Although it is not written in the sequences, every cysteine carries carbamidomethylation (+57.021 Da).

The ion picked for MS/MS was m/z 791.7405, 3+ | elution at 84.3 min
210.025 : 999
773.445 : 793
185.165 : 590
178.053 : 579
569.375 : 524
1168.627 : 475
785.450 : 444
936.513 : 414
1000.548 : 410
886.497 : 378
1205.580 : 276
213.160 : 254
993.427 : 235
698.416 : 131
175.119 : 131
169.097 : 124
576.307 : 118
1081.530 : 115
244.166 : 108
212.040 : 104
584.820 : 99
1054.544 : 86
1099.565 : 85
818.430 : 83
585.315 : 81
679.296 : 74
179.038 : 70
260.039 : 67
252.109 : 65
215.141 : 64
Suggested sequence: VIAENKYGQSDPANTSEPILAR (90%)
Chemical formula: C102H165N29O36 | Calculated monoisotopic mass: 2372.1972 Da | Precursor error: +1.0 ppm | Intensity explained: 52% | Bond coverage: 9 of 21 | Organism: Drosophila melanogaster
Peak labels: y1 at 175.119, y5 at 569.375, y6 at 698.416, y7 at 785.450, y8 at 886.497, y9 at 1000.548, y11 at 1168.627, y11^2 at 584.820, b2 at 213.160, b7 at 818.430, b11 at 1205.580, y10-NH3 at 1054.544, y11-NH3^2 at 576.307, a2 at 185.165, int(PA) at 169.097

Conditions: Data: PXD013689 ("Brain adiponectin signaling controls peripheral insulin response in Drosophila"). The sample is from Drosophila melanogaster. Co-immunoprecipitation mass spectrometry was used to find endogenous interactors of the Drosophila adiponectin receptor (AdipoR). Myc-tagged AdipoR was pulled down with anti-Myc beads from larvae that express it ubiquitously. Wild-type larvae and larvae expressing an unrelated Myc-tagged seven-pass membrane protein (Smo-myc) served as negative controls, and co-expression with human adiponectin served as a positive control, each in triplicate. Sample conditions: material: whole larvae lysate; extract: anti-Myc immunoprecipitation. Digestion of the proteins employed trypsin. Instrument | Q Exactive.